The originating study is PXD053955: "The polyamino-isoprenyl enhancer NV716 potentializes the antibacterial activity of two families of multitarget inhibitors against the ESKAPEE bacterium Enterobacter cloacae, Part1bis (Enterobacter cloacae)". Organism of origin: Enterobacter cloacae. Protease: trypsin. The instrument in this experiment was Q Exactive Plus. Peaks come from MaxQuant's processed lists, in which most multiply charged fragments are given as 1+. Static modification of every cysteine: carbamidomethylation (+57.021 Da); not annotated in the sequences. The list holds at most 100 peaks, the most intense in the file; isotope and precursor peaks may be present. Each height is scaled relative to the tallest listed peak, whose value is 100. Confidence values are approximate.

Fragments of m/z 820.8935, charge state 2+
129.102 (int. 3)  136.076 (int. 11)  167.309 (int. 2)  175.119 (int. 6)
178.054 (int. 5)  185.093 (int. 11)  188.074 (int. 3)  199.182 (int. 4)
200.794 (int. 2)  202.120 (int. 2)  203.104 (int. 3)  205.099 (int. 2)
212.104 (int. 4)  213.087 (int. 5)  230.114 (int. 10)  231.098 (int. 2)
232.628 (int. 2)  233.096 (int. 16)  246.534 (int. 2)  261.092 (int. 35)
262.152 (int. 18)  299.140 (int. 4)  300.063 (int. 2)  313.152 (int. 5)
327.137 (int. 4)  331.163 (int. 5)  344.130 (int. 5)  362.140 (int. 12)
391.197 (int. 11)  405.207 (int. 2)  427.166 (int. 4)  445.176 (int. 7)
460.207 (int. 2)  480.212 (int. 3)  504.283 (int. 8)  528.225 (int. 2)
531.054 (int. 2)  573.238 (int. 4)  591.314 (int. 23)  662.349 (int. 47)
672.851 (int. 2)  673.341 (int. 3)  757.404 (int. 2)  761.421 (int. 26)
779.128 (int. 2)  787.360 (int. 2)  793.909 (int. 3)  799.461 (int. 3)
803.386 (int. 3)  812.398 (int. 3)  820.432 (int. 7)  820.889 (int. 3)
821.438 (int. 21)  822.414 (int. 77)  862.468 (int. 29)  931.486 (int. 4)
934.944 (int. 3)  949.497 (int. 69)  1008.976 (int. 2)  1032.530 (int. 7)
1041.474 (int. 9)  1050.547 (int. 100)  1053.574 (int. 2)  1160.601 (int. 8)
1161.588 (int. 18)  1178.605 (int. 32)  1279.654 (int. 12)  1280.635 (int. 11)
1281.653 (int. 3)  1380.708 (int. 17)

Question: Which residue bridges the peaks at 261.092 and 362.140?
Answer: They sit 101.048 apart, and that matches threonine (T) (residue mass 101.048).

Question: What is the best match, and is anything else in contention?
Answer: METTQTSTVASIESR, almost certain

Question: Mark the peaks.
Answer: 175.119 y1, 262.152 y2, 391.197 y3, 504.283 y4, 591.314 y5, 662.349 y6, 761.421 y7, 862.468 y8, 949.497 y9, 1050.547 y10, 1178.605 y11, 1279.654 y12, 1380.708 y13, 261.092 b2, 362.140 b3, 931.486 y9-H2O, 1032.530 y10-H2O, 1160.601 y11-H2O, 1161.588 y11-NH3, 344.130 b3-H2O, 445.176 b4-H2O, 573.238 b5-H2O, 233.096 a2, 185.093 internal TT-H2O, 202.120 internal TQ-CO, 203.104 internal TT, 212.104 internal TQ-H2O, 213.087 internal ET-H2O, 230.114 internal TQ, 231.098 internal ET, 313.152 internal TTQ-H2O, 331.163 internal TTQ, 460.207 internal ETTQ

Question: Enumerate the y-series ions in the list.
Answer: y1, y2, y3, y4, y5, y6, y7, y8, y9, y10, y11, y12 and y13.

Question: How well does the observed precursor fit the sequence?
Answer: Since the calculated m/z is 820.8934, the error works out to +0.1 ppm.